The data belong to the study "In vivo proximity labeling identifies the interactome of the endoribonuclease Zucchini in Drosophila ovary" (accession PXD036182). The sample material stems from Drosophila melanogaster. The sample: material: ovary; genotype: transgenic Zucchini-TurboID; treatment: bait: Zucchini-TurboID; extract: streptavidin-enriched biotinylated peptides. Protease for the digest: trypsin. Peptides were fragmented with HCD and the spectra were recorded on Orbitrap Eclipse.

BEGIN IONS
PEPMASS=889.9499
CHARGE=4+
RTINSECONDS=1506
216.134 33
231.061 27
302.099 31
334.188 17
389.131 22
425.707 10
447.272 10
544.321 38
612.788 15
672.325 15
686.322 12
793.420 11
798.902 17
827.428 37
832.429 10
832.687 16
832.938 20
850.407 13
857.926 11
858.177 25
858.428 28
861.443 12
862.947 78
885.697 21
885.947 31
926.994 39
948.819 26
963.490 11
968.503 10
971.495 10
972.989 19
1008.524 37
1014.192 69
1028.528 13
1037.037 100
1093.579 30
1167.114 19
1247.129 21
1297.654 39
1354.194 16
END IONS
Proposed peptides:
1. DDASKPVHLTC(cam)FIGYKAGMTHIVREADRPGSK: 0.99
Formula: C154H246N46O47S2
Precursor mass error: -0.3 ppm
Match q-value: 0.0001
Matched peaks:
| m/z | ion |
|---|---|
| 1037.037 | y19++ |
| 862.947 | y16++ |
| 1014.192 | y27+++ |
| 926.994 | y17++ |
| 1297.654 | y23++ |
| 544.321 | y5 |
| 1008.524 | y18++ |
| 827.428 | y15++ |
| 216.134 | y2-H2O |
| 885.947 | p-NH3++++ iso1 |
| 302.099 | b3 |
| 1093.579 | y20++ |
| 231.061 | b2 |
| 948.819 | y25+++ |
| 389.131 | b4 |
| 1247.129 | y22++ |
| 885.697 | p-NH3++++ |
| 1167.114 | y21++ |
| 334.188 | int(PVH) |
| 1354.194 | y24++ |
| 612.788 | b11++ |
| 1028.528 | y19-NH3++ |
| 850.407 | b8 |
| 686.322 | b12++ |
| 963.490 | b9 |
| 425.707 | b8++ |
| 447.272 | int(PVHL) |